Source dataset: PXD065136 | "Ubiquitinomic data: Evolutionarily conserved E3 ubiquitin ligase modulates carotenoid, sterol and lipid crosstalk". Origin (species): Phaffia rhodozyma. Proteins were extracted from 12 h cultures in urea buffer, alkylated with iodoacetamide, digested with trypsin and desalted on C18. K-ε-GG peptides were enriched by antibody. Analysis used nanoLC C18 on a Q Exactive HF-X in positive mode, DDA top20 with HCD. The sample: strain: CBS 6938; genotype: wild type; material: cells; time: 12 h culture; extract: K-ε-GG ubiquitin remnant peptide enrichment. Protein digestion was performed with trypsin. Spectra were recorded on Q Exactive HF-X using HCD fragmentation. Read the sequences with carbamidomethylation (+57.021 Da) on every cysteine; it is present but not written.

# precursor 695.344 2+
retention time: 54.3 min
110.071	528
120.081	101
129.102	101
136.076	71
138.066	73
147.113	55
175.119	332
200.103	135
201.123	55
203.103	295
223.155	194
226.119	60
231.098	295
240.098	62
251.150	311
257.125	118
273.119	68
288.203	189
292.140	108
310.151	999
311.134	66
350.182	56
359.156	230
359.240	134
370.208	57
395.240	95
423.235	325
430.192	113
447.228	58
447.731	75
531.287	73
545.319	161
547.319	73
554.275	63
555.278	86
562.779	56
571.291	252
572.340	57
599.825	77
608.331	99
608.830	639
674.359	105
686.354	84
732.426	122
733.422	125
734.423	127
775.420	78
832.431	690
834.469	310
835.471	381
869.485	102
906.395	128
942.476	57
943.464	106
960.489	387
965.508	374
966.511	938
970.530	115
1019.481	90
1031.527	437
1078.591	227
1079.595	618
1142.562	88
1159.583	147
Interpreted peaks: 175.119 is y1 +R, 288.203 is y2 +L, 359.240 is y3 +A, 545.319 is y4 +W, 674.359 is y5 +E, 832.431 is y7 +GT, 960.489 is y8 +Q, 1031.527 is y9 +A, 1159.583 is y10 +Q, 231.098 is b2 +TE, 359.156 is b3 +Q, 430.192 is b4 +A, 942.476 is y8-H2O, 943.464 is y8-NH3, 1142.562 is y10-NH3, 571.291 is y10-H2O^2+, 203.103 is a2, 257.125 is internal-AQG
Suggested sequence: TEQAQGTEWALR
ID confidence: near certain, 99%
PTMs: none; Chemical formula: C59H92N18O21; Intensity explained: 32%; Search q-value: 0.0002; Species: Phaffia rhodozyma; Precursor neutral mass: 1388.673 Da; Order not shown by the fragments: T1-E2, G6-T7
Probably co-isolated: TAHLMTSVSSVVR, 2+, precursor 694.37. Ions: 310.151 is b3, 423.235 is b4, 547.319 is y5, 554.275 is b5, 733.422 is y7, 834.469 is y8, 965.508 is y9, 1078.591 is y10